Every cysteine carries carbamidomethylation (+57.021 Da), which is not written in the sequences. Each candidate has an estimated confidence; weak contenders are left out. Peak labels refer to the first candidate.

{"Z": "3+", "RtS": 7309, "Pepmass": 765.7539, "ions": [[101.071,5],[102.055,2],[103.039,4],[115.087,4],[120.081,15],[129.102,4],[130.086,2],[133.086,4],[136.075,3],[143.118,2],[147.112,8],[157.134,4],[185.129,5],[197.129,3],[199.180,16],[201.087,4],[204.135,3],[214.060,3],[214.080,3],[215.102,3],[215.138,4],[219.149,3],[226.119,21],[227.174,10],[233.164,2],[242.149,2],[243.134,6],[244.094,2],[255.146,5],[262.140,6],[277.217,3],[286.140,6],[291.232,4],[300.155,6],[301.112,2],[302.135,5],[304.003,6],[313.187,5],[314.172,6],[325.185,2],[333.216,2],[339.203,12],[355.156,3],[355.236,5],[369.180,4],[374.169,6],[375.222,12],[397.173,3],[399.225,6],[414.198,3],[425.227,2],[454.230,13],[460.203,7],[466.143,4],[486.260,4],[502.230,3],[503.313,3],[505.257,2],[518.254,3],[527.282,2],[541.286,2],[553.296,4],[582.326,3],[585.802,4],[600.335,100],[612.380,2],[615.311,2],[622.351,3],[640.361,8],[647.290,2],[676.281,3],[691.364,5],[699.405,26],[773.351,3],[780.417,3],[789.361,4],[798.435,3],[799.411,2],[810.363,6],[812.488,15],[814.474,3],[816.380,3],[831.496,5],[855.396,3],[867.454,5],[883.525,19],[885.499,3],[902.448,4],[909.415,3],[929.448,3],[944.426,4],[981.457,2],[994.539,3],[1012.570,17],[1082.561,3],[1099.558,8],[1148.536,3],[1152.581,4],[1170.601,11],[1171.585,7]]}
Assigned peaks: 147.112 y1, 262.140 y2, 375.222 y3, 600.335 y5, 699.405 y6, 812.488 y7, 883.525 y8, 1012.570 y9, 227.174 b2, 355.236 b3, 527.282 b5, 640.361 b6, 798.435 b8, 1099.558 b11, 1170.601 b12, 129.102 y1-H2O, 130.086 y1-NH3, 486.260 y4-NH3, 582.326 y5-H2O, 1082.561 y21-H2O²⁺, 622.351 b6-H2O, 780.417 b8-H2O, 867.454 b9-H2O, 1152.581 b12-H2O, 199.180 a2, 157.134 int(AI-CO), 185.129 int(AI), 197.129 int(VP), 201.087 int(EA), 215.102 int(VD), 215.138 int(IE-CO), 226.119 int(PQ), 242.149 int(IQ), 243.134 int(IE), 244.094 int(QD), 286.140 int(DGI), 300.155 int(DAI), 301.112 int(QDG), 302.135 int(SVD), 314.172 int(AIE), 325.185 int(VPQ), 339.203 int(PQI), 399.225 int(VDAI), 414.198 int(IQDG), 454.230 int(PQID), 101.071 Q immonium, 102.055 E immonium
Call: LIQDGIGTSVDAIEAIVPQIDK
Match probability: 0.99
PTMs: none
Formula: C101H171N25O35
Share of listed intensity explained: 68%
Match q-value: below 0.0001
Organism: Helicobacter cinaedi

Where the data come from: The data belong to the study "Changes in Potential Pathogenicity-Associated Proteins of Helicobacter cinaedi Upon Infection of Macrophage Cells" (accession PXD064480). Sample: Helicobacter cinaedi CCUG 18818 = ATCC BAA-847. The sample: strain: ATCC BAA-847. The proteins were cleaved with trypsin. Analysis was carried out on Q Exactive HF.